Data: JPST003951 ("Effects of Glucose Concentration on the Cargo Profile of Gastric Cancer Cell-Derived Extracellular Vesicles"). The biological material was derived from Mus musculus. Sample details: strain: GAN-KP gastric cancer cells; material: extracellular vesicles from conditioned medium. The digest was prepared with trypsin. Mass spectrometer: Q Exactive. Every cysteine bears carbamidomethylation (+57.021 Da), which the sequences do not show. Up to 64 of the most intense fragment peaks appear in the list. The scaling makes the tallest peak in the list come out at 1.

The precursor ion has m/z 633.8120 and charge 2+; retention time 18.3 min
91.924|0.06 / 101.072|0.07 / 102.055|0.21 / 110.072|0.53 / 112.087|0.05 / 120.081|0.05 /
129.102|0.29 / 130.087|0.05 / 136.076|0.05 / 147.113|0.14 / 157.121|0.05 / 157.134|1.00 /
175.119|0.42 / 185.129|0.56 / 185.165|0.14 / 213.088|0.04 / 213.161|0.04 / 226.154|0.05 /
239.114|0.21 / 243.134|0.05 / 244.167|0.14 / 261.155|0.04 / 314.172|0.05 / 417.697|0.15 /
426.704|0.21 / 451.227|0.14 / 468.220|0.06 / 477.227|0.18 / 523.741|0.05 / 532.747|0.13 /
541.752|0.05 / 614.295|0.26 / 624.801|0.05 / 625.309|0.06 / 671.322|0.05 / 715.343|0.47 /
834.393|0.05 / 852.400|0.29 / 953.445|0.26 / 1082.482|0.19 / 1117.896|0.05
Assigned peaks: y1 at 175.119, y3 at 451.227, y7 at 953.445, y7^2+ at 477.227, y8 at 1082.482, y8^2+ at 541.752, b2 at 185.129, b3 at 314.172, y7-H2O^2+ at 468.220, y8-H2O^2+ at 532.747, a2 at 157.134, parent-H2O^2+ at 624.801, parent-NH3^2+ at 625.309, internal-LE at 243.134, imm Q at 101.072, imm E at 102.055, imm R-NH3 at 112.087, imm F at 120.081
Candidate: ALEM(ox)LQNEFR
Assignment confidence: 0.90
Close rivals: none found
Mods: oxidation on M4
Formula: C54H87N15O18S
Error: +1.6 ppm
Backbone bonds with an ion: 4 of 9
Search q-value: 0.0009
Protein match: Protein FAM184B (Fam184b, Q0KK56)
Location: 635-644
Order not shown by the fragments: A1-L2, M4-N7, E8-F9